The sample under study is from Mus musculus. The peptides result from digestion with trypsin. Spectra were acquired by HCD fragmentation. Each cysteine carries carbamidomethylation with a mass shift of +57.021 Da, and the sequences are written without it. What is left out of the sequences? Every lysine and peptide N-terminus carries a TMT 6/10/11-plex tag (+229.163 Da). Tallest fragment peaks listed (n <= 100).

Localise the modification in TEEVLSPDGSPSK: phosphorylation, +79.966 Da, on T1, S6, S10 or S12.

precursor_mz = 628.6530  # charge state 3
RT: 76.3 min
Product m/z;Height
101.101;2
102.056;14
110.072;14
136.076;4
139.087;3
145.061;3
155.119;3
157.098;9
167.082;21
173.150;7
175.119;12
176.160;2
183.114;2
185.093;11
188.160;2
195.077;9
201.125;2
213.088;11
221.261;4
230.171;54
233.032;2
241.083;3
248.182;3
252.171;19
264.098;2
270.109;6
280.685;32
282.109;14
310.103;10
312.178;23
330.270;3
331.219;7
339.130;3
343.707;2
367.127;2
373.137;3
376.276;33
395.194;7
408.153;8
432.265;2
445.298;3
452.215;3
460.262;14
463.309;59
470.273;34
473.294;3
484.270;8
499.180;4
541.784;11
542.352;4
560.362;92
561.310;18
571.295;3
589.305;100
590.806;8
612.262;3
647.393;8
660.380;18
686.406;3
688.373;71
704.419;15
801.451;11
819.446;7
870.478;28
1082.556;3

The ions y4 at 647.393, y5 at 704.419 and y6 at 819.446 fit S6 and not S10. ion(s): b2 at 460.262, b3 at 589.305 and b4 at 688.373 | fits: S6 | does not fit: T1. Compatible with y3++ at 280.685, y2 at 463.309 and y3 at 560.362: S6. Not compatible: S12. The position is S6, as in TEEVLS(ph)PDGSPSK.

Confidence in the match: confident, 99%
Explained peaks: immonium E = 102.056, int GS = 145.061, int SP-CO = 157.098, int SP-H2O = 167.082, int SP = 185.093, int PD = 213.088, cleaved tag = 230.171, int PDG = 270.109, y3++ = 280.685, b1 = 331.219, y5-H2O++ = 343.707, y1 = 376.276, a2 = 432.265, y2-H2O = 445.298, b2 = 460.262, y2 = 463.309, y3-H2O = 542.352, y3 = 560.362, a3 = 561.310, b3-H2O = 571.295, b3 = 589.305, y4 = 647.393, a4 = 660.380, y5-H2O = 686.406, b4 = 688.373, y5 = 704.419, b5 = 801.451, y6 = 819.446, b6-H3PO4 = 870.478, b8-H3PO4 = 1082.556